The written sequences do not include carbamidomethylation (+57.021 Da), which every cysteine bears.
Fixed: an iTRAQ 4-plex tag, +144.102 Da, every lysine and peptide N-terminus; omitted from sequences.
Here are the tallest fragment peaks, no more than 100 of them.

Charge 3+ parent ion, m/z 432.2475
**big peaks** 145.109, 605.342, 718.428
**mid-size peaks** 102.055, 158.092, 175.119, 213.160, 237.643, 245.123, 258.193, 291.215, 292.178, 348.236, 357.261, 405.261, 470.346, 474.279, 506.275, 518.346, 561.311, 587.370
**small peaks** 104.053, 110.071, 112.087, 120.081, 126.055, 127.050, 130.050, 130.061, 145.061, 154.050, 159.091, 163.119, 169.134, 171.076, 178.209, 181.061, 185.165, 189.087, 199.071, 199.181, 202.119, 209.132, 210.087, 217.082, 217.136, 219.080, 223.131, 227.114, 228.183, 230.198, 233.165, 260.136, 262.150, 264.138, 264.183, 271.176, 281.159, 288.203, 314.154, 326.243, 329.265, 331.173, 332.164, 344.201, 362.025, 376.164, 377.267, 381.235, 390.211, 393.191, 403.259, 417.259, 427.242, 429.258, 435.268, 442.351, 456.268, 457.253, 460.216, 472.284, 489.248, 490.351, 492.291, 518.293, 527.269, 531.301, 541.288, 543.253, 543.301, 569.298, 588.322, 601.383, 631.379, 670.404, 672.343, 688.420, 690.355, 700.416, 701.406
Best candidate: not identified

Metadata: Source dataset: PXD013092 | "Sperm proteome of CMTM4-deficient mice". Species of origin: Mus musculus. Sample details: material: sperm; itraq mix: Cmtm4 knockout and wild type. enzyme=trypsin. Spectrometer: Q Exactive.